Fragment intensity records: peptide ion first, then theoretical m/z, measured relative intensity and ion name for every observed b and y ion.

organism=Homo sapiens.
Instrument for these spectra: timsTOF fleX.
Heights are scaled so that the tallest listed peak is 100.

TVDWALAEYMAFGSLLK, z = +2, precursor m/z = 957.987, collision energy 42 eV
Masse 260.197, Int. 25 "y2"
Masse 316.150, Int. 35 "b3"
Masse 373.281, Int. 21 "y3"
Masse 460.313, Int. 25 "y4"
Masse 502.230, Int. 72 "b4"
Masse 517.334, Int. 43 "y5"
Masse 573.267, Int. 80 "b5"
Masse 664.403, Int. 46 "y6"
Masse 686.351, Int. 49 "b6"
Masse 735.440, Int. 19 "y7"
Masse 757.388, Int. 100 "b7"
Masse 866.480, Int. 56 "y8"
Masse 886.430, Int. 43 "b8"
Masse 1029.544, Int. 37 "y9"
Masse 1049.494, Int. 33 "b9"
Masse 1158.586, Int. 50 "y10"
Masse 1180.534, Int. 24 "b10"
Masse 1229.623, Int. 49 "y11"
Masse 1251.571, Int. 5 "b11"
Masse 1342.708, Int. 22 "y12"
Masse 1398.640, Int. 14 "b12"
Masse 1413.745, Int. 9 "y13"
Masse 1542.693, Int. 18 "b14"

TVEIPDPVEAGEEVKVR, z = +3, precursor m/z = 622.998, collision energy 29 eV
Masse 330.166, Int. 49 "b3"
Masse 443.250, Int. 91 "b4"
Masse 444.251, Int. 26 "y8++"
Masse 508.772, Int. 89 "y9++"
Masse 606.833, Int. 69 "y11++"
Masse 712.873, Int. 89 "y13++"
Masse 769.415, Int. 100 "y14++"
Masse 816.457, Int. 57 "y7"
Masse 833.936, Int. 83 "y15++"
Masse 887.495, Int. 54 "y8"
Masse 1016.537, Int. 46 "y9"
Masse 1212.658, Int. 23 "y11"

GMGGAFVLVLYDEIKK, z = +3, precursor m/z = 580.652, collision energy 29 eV
Masse 521.218, Int. 55 "b6"
Masse 632.361, Int. 29 "y5"
Masse 776.443, Int. 100 "y14++"
Masse 795.425, Int. 36 "y6"
Masse 908.509, Int. 64 "y7"
Masse 1007.577, Int. 51 "y8"
Masse 1120.661, Int. 44 "y9"
Masse 1219.730, Int. 27 "y10"

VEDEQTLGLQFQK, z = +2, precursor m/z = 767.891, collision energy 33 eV
Masse 229.118, Int. 83 "b2"
Masse 344.145, Int. 47 "b3"
Masse 422.240, Int. 49 "y3"
Masse 473.188, Int. 29 "b4"
Masse 550.298, Int. 48 "y4"
Masse 601.246, Int. 81 "b5"
Masse 663.382, Int. 42 "y5"
Masse 702.294, Int. 44 "b6"
Masse 720.404, Int. 100 "y6"
Masse 815.378, Int. 69 "b7"
Masse 833.488, Int. 63 "y7"
Masse 872.400, Int. 35 "b8"
Masse 934.536, Int. 25 "y8"
Masse 985.484, Int. 44 "b9"
Masse 1062.594, Int. 48 "y9"
Masse 1113.542, Int. 35 "b10"
Masse 1260.611, Int. 24 "b11"
Masse 1306.664, Int. 31 "y11"

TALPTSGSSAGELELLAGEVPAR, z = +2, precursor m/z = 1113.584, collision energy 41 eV
Masse 343.209, Int. 92 "y3"
Masse 442.277, Int. 100 "y4"
Masse 628.330, Int. 34 "b7"
Masse 628.341, Int. 82 "y6"
Masse 699.378, Int. 73 "y7"
Masse 715.362, Int. 46 "b8"
Masse 802.394, Int. 51 "b9"
Masse 812.462, Int. 15 "y8"
Masse 873.431, Int. 52 "b10"
Masse 925.547, Int. 13 "y9"
Masse 930.453, Int. 58 "b11"
Masse 1059.495, Int. 58 "b12"
Masse 1167.673, Int. 31 "y11"
Masse 1172.579, Int. 65 "b13"
Masse 1353.737, Int. 15 "y13"
Masse 1414.706, Int. 66 "b15"
Masse 1511.806, Int. 46 "y15"

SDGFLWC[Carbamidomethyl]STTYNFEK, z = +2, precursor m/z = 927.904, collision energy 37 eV
Masse 276.155, Int. 62 "y2"
Masse 407.156, Int. 100 "b4"
Masse 423.224, Int. 59 "y3"
Masse 520.240, Int. 26 "b5"
Masse 537.267, Int. 43 "y4"
Masse 700.330, Int. 56 "y5"
Masse 706.320, Int. 40 "b6"
Masse 801.378, Int. 77 "y6"
Masse 866.350, Int. 71 "b7"
Masse 902.425, Int. 67 "y7"
Masse 989.457, Int. 85 "y8"
Masse 1054.430, Int. 73 "b9"
Masse 1149.488, Int. 71 "y9"
Masse 1335.567, Int. 11 "y10"
Masse 1432.584, Int. 11 "b12"
Masse 1448.651, Int. 52 "y11"